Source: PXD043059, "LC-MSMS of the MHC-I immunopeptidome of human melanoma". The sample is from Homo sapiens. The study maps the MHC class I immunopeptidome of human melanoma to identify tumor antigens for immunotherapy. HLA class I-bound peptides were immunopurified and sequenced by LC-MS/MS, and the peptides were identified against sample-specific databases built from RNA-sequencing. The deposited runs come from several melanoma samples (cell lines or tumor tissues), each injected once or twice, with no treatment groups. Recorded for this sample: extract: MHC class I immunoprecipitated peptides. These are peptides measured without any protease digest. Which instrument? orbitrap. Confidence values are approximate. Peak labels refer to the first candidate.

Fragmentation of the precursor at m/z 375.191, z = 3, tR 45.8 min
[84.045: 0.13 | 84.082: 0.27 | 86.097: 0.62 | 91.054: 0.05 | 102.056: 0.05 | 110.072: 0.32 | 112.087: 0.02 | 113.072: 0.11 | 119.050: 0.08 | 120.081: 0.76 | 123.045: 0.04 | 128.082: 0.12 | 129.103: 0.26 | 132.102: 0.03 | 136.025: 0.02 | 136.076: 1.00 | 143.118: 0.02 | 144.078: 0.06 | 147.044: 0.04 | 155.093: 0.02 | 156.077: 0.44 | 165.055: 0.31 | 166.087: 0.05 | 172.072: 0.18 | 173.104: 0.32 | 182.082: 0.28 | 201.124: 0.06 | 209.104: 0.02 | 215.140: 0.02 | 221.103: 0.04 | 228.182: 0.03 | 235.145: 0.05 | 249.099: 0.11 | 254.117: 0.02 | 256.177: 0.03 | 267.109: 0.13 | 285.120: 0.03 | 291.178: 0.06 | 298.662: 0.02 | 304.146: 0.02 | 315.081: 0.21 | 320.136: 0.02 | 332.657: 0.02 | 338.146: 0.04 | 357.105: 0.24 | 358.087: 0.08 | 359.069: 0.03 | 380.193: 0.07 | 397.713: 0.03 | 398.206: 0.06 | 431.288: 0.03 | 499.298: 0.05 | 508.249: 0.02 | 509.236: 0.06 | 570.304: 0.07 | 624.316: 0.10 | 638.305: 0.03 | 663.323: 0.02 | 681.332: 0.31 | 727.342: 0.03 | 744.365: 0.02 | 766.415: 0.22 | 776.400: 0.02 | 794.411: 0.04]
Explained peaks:
* 156.077 = y1 +H
* 285.120 = y2 +E
* 398.206 = y3 +L
* 744.365 = y6 +AFQ
* 380.193 = b3 +LEH
* 267.109 = y2-H2O
* 508.249 = y4-H2O
* 509.236 = y4-NH3
* 727.342 = y6-NH3
* 215.140 = a2
* 320.136 = EHA-H2O internal
* 338.146 = EHA internal
* 84.045 = E-H2O immonium
* 86.097 = L/I immonium
* 102.056 = E immonium
* 110.072 = H immonium
* 120.081 = F immonium
Proposed sequence: LEHAFQLEH, 99%
Modifications: none; Molecular formula: C51H74N14O15; Monoisotopic mass: 1122.5458 Da; Explained intensity: 35%; Cleavages seen: 4 of 8; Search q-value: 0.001; Source protein: Cytoplasmic dynein 1 heavy chain 1 (DYNC1H1, Q14204); Position in protein: 2437-2445; Protein's organism: Homo sapiens; Stretches of unproven order: L1-H3, A4-Q6